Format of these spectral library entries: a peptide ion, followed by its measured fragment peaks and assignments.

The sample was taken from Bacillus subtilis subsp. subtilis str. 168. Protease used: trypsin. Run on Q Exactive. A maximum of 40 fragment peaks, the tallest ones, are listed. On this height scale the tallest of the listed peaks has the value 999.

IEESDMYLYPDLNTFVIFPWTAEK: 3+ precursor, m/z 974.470
120.081	559	immonium F
129.102	69	y1-H2O+
130.086	99	y1-NH3+
136.076	365	immonium Y
147.113	58	y1+
175.574	53	?
210.255	331	?
213.087	369	internal PD
215.140	207	a2+
243.134	267	b2+
249.160	118	internal YL-CO
277.156	110	internal YL
284.137	79	internal PW
295.109	68	internal MY
298.179	61	?
326.171	211	internal PDL
334.105	70	internal SDM
347.195	54	y3+
385.185	69	internal PWT
408.189	46	?
440.214	321	internal PDLN
448.243	244	y4+
523.245	162	?
541.266	51	internal PDLNT
585.274	84	?
670.321	73	?
686.318	50	?
731.374	999	y6+
739.298	90	?
850.338	69	b7-H2O+
868.335	121	b7+
878.442	808	y7+
981.431	111	b8+
991.525	657	y8+
1090.594	400	y9+
1237.673	99	y10+
1452.757	76	y12+
1526.272	47	?
1577.636	46	?
1947.916	194	?
Certainty: secure, 99%